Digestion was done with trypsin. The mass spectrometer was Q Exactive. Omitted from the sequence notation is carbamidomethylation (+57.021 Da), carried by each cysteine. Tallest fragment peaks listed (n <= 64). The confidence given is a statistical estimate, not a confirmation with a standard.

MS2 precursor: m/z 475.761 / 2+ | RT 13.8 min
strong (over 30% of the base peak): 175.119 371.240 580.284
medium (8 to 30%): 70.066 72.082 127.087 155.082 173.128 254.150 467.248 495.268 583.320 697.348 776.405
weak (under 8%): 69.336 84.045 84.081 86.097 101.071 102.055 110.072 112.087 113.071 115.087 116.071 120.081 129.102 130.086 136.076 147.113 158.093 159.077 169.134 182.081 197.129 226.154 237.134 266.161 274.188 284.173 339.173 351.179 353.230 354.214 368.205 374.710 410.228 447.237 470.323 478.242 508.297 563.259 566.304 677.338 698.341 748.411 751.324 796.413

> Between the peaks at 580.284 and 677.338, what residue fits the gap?
Subtraction gives 97.054, which matches the residue mass of proline (P) (97.053).

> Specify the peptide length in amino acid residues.
A total of 9 residues.

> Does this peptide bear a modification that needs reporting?
Modifications to report: none.

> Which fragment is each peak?
175.119 is y(1)+, 274.188 is y(2)+, 371.240 is y(3)+, 583.320 is y(5)+, 368.205 is b(4)+, 580.284 is b(6)+, 677.338 is b(7)+, 339.173 is b(7)++, 776.405 is b(8)+, 158.093 is y(1)-NH3+, 353.230 is y(3)-H2O+, 354.214 is y(3)-NH3+, 410.228 is y(7)-NH3++, 351.179 is b(4)-NH3+, 563.259 is b(6)-NH3+, 748.411 is a(8)+, 467.248 is prec-NH3++, 169.134 is internal PV-CO, 197.129 is internal PV, 70.066 is P immonium, 72.082 is V immonium, 112.087 is R-NH3 immonium

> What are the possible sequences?
GGPRPDPVR, probability 0.98
Another precursor seems to contribute: GPVMAPNHK (2+, m/z 475.75): 147.113 is y(1)+, 155.082 is b(2)+, 254.150 is b(3)+, 284.173 is y(2)+, 495.268 is y(4)+, 566.304 is y(5)+, 697.348 is y(6)+, 796.413 is y(7)+